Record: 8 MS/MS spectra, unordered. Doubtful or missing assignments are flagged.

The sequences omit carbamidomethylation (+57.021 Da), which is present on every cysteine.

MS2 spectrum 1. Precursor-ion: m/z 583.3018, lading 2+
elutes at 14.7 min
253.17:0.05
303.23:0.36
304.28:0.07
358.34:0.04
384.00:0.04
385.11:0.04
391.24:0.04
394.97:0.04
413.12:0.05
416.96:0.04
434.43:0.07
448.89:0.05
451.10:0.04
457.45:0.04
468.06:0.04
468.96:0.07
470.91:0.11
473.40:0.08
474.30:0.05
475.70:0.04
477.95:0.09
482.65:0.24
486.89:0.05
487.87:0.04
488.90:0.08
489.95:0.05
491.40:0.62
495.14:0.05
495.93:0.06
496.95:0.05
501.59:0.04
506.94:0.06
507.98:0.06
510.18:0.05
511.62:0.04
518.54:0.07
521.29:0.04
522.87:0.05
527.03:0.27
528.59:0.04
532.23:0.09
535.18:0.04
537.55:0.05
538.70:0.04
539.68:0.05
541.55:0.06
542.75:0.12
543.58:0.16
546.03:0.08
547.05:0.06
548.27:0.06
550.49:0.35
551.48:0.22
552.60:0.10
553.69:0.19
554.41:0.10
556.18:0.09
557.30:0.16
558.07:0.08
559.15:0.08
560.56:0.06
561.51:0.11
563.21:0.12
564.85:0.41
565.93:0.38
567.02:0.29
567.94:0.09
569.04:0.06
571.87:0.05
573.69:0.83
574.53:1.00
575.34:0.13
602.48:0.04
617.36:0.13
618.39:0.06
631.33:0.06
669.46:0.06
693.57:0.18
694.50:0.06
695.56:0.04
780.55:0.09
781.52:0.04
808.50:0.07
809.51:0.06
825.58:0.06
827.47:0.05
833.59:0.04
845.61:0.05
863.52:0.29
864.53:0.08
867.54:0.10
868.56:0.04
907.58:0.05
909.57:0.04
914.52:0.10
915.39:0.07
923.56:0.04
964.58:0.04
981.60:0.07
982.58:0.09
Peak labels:
574.53 → prec-H2O(2+)
491.40 → y8(2+)
303.23 → y2
863.52 → b8
527.03 → y9(2+)
693.57 → y5
867.54 → y7
780.55 → y6
864.53 → b8 iso1
473.40 → b5
981.60 → y8
694.50 → y5 iso1
602.48 → b6-H2O
868.56 → y7 iso1
964.58 → y8-NH3
781.52 → y6 iso1
358.34 → a4
Peptide call: LANSSFQDKR - high, 99%
Monoisotopic mass: 1164.5887 Da
Bond coverage: 6 of 9
Taxon: Staphylococcus aureus

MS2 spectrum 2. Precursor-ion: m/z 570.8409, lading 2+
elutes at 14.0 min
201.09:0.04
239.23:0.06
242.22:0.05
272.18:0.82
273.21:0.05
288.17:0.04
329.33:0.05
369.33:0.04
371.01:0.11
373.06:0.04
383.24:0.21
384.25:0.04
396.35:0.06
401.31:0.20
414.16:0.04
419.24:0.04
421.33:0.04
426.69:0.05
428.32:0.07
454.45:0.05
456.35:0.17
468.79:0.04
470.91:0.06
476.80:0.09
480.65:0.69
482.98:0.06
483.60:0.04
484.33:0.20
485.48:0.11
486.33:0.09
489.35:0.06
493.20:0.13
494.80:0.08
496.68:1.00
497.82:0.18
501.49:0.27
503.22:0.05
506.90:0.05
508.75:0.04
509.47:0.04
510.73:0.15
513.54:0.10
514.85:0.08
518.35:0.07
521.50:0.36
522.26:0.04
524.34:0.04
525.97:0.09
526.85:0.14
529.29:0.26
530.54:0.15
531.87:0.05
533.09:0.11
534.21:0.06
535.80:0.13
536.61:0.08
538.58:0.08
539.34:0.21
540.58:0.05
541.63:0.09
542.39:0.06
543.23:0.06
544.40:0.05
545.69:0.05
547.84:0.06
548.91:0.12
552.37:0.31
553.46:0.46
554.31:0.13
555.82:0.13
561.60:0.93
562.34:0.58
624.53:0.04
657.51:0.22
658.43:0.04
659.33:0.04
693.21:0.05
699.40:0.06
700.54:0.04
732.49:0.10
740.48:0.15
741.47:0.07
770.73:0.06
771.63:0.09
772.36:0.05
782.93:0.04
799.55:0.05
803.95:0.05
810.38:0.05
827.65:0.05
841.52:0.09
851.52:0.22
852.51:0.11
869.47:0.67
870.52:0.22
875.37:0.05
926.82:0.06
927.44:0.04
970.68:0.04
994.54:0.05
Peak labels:
561.60 → prec-H2O(2+)
272.18 → y2 or a3
869.47 → b8
521.50 → y9(2+)
529.29 → y4
657.51 → y5
870.52 → b8 iso1
851.52 → b8-H2O
383.24 → y3-H2O
401.31 → y3
484.33 → b5
740.48 → b7
841.52 → y7
741.47 → b7 iso1
658.43 → y5 iso1
970.68 → y8
Peptide call: VAEALKKEPR - high, 99%
Monoisotopic mass: 1139.6663 Da
Bond coverage: 7 of 9

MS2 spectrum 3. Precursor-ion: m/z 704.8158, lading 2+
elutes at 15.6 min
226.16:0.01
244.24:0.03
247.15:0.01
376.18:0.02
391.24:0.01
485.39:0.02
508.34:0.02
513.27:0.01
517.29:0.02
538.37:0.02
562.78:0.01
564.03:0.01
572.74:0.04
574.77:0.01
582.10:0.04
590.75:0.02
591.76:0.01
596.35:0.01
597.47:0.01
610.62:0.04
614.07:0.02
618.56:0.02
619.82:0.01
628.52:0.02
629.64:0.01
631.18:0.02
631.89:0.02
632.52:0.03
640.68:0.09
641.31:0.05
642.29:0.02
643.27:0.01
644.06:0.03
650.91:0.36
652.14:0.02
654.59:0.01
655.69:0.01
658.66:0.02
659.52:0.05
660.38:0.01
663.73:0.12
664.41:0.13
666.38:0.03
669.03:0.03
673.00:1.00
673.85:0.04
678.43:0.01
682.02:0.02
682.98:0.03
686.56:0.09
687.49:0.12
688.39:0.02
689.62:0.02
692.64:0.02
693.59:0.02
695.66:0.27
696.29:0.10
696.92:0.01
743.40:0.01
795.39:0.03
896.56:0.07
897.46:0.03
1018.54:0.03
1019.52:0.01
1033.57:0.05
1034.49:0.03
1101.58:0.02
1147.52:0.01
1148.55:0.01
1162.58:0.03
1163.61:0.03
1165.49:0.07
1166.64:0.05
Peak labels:
695.66 → prec-H2O(2+)
1165.49 → b9
896.56 → y7
1166.64 → b9 iso1
1033.57 → y8
666.38 → y5
795.39 → y6
1018.54 → b8
244.24 → y2
1162.58 → y9
897.46 → y7 iso1
1034.49 → y8 iso1
508.34 → y8-H2O(2+)
517.29 → y8(2+)
1019.52 → b8 iso1
Peptide call: M[+15.9949]VEHTEQFM[+15.9949]PK - high, 99%
Monoisotopic mass: 1407.6163 Da
Bond coverage: 7 of 10
Taxon: Staphylococcus aureus

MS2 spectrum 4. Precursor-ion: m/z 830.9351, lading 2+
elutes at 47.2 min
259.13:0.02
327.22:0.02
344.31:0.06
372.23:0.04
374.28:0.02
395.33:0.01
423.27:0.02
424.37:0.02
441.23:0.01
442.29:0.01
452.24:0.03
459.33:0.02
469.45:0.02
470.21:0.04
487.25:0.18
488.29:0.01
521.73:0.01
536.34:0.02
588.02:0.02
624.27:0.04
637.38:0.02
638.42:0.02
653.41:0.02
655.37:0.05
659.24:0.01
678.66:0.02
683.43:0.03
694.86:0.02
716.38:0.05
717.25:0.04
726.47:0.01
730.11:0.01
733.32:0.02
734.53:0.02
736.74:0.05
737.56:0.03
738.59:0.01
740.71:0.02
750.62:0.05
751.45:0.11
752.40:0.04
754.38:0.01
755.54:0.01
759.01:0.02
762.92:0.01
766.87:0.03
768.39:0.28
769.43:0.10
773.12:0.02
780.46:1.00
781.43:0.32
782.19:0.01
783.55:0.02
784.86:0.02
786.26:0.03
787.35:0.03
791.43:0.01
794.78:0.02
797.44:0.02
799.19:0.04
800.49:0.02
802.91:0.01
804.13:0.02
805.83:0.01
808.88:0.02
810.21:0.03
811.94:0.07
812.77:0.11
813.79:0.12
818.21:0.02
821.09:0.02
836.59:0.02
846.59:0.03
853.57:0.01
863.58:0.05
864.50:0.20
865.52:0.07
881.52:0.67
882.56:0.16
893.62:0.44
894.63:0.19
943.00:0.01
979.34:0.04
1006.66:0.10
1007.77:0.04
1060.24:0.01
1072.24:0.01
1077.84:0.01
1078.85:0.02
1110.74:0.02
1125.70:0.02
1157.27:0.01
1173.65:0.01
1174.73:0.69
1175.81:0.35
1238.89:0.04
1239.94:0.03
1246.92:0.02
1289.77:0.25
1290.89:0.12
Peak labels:
780.46 → y6
1174.73 → y10
881.52 → b9
893.62 → y7
1175.81 → y10 iso1
781.43 → y6 iso1
768.39 → b8
1289.77 → y11
864.50 → b9-NH3
894.63 → y7 iso1
487.25 → b5
882.56 → b9 iso1
1290.89 → y11 iso1
751.45 → b8-NH3
1006.66 → y8
769.43 → b8 iso1
865.52 → b9-NH3 iso1
344.31 → a4
655.37 → b7
863.58 → b9-H2O
1007.77 → y8 iso1
470.21 → b5-NH3
372.23 → b4
752.40 → b8-NH3 iso1
683.43 → y5
1125.70 → b11
759.01 → y13(2+)
488.29 → b5 iso1
Peptide call: SGNIDPALIPFIM[+15.9949]EK - medium, 65% / SGNLDPALIPFIM[+15.9949]EK - very low, 30%
I/L variants: identical fragment masses.

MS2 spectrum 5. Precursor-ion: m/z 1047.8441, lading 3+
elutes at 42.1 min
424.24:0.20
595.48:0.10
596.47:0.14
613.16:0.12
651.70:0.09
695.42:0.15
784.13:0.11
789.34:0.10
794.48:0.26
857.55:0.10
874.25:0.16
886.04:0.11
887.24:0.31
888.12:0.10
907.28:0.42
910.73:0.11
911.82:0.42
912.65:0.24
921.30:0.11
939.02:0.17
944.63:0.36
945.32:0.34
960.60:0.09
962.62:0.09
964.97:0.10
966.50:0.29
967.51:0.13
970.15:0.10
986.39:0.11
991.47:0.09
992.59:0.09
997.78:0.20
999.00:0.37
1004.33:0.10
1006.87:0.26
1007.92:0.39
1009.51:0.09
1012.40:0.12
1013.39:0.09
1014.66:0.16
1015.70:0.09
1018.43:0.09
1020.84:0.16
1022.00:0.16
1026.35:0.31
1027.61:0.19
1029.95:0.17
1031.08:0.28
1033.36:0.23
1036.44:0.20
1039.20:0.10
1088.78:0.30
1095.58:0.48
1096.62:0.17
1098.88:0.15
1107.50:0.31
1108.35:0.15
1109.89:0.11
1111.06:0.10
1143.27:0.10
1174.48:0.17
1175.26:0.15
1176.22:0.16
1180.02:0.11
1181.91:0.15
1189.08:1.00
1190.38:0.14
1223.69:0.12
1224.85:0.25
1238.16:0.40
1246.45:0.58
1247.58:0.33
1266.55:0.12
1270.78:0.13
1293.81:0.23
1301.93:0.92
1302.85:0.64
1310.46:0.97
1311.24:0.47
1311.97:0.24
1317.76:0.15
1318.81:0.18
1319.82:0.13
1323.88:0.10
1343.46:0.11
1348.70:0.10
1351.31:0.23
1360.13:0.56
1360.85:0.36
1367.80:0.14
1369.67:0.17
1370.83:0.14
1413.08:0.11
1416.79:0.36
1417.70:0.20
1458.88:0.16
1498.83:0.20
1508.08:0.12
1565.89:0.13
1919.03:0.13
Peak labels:
1189.08 → y21(2+)
1310.46 → y23(2+)
1246.45 → y22(2+)
1360.13 → y24(2+)
1095.58 → y10
999.00 → y26(3+)
944.63 → y25(3+)
1107.50 → y20(2+)
1088.78 → b18(2+)
966.50 → y9
794.48 → y7
1006.87 → y18(2+)
424.24 → b3
1096.62 → y10 iso1
1174.48 → b20(2+)
695.42 → y6
596.47 → y5
1919.03 → b16
967.51 → y9 iso1
1565.89 → y14
1223.69 → y11
921.30 → y16(2+)
910.73 → b15(2+)
789.34 → b13(2+)
Peptide call: FYLVQDYNSGNKFGWVKEGDVVYNTAK - high, 99%
Monoisotopic mass: 3140.5244 Da
Bond coverage: 17 of 26

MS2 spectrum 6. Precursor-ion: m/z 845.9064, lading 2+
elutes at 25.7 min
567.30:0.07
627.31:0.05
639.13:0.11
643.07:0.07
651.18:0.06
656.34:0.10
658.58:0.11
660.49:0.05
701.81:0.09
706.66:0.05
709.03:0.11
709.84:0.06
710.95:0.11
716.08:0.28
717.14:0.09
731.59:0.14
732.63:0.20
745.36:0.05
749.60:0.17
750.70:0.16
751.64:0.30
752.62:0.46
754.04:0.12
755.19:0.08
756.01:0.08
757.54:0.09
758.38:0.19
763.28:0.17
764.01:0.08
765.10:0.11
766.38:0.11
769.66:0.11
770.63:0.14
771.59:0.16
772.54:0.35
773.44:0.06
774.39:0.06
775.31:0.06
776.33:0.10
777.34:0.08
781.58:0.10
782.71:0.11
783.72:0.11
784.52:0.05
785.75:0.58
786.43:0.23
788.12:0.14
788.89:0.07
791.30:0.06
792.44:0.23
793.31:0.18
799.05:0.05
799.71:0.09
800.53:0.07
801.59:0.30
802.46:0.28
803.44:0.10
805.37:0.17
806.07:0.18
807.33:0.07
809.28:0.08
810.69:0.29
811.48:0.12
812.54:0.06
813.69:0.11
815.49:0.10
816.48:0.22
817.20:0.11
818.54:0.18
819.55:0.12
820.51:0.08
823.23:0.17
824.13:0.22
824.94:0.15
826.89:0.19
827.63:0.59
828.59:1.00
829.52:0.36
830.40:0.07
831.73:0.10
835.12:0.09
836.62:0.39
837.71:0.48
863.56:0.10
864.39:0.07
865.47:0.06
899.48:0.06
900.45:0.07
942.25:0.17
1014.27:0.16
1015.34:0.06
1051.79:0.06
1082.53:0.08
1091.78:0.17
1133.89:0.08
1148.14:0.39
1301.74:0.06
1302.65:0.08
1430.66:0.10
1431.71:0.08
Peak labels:
828.59 → b8
837.71 → prec-NH3(2+)
836.62 → prec-H2O(2+)
829.52 → b8 iso1
772.54 → b15(2+)
792.44 → y7
863.56 → y8
1430.66 → b14
1431.71 → b14 iso1
864.39 → y8 iso1
899.48 → b9
1301.74 → b13
Peptide call: AKLEESGIADGTEEIE - high, 99%
Monoisotopic mass: 1689.7945 Da
Bond coverage: 5 of 15
Taxon: Staphylococcus aureus

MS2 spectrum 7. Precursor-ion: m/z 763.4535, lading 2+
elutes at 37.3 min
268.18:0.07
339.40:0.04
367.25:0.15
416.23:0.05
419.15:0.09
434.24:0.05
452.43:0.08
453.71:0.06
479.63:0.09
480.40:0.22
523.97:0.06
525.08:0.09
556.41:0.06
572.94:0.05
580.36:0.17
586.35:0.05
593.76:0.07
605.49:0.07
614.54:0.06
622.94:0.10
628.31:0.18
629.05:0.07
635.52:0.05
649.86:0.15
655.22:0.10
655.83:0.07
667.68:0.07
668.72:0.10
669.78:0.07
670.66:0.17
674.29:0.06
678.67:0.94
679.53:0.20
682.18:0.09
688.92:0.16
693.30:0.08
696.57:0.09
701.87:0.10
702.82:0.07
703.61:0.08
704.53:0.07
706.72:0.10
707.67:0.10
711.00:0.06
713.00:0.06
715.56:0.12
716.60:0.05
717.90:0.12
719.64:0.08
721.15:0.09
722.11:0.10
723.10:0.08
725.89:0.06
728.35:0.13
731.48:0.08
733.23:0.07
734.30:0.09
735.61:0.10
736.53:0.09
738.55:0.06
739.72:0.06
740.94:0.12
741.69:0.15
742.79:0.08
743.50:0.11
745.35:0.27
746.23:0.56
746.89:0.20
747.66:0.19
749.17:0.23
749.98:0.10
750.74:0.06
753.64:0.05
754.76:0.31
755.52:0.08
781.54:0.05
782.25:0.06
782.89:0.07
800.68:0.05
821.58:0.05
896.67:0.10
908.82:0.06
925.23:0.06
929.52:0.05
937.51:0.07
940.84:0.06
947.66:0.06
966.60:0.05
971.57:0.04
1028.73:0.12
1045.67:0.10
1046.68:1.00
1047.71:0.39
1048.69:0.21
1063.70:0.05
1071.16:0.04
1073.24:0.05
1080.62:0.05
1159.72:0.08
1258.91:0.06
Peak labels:
1046.68 → y9
678.67 → y12(2+)
1047.71 → y9 iso1
754.76 → prec-H2O(2+)
480.40 → b5
580.36 → y10(2+)
367.25 → b4
452.43 → a5
1159.72 → y10
731.48 → y6-H2O
268.18 → b3
1258.91 → y11
586.35 → y5
339.40 → a4
Peptide call: GLPVIPEAYTPKLK - high, 99%
Monoisotopic mass: 1524.8916 Da
Bond coverage: 5 of 13
Taxon: Staphylococcus aureus

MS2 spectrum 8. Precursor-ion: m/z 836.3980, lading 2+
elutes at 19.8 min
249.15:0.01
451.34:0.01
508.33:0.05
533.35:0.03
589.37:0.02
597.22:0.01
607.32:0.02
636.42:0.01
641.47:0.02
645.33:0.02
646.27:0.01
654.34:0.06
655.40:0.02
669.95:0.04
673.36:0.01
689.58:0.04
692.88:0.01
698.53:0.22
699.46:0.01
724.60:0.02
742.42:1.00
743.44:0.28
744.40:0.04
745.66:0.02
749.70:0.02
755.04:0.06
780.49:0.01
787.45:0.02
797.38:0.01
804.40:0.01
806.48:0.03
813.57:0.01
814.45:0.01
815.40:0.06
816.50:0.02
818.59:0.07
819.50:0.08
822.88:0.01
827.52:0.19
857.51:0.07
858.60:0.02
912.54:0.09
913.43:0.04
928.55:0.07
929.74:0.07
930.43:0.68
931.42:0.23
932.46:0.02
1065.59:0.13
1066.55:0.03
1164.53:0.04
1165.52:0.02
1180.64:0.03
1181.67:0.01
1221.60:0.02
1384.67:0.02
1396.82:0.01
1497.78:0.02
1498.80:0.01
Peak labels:
742.42 → y6
930.43 → b9
743.44 → y6 iso1
931.42 → b9 iso1
698.53 → y13(2+)
827.52 → prec-H2O(2+)
1065.59 → y9
912.54 → b9-H2O
857.51 → y7
928.55 → y8
755.04 → y14(2+)
815.40 → b8
508.33 → y4
1164.53 → b11
689.58 → y13-H2O(2+)
669.95 → y12(2+)
744.40 → b7
1066.55 → y9 iso1
533.35 → y9(2+)
1180.64 → y10
816.50 → b8 iso1
858.60 → y7 iso1
1165.52 → b11 iso1
1221.60 → b12
1384.67 → b13
1181.67 → y10 iso1
451.34 → y3
Peptide call: YLGGTDHADPHGYLR - high, 99%
Monoisotopic mass: 1670.7801 Da
Bond coverage: 11 of 14

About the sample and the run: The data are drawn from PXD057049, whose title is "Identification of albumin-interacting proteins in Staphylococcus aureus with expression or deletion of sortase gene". The sample was taken from Staphylococcus aureus. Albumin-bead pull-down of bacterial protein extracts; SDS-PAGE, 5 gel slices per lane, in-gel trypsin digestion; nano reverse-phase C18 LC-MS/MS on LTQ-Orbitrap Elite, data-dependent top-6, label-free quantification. The sample: genotype: srtA deletion; treatment: albumin bait; extract: albumin pull-down. The sample was digested using trypsin. MS/MS on LTQ Orbitrap Elite, fragmentation by CID. Fragment masses are of low resolution, good to about 0.5 m/z.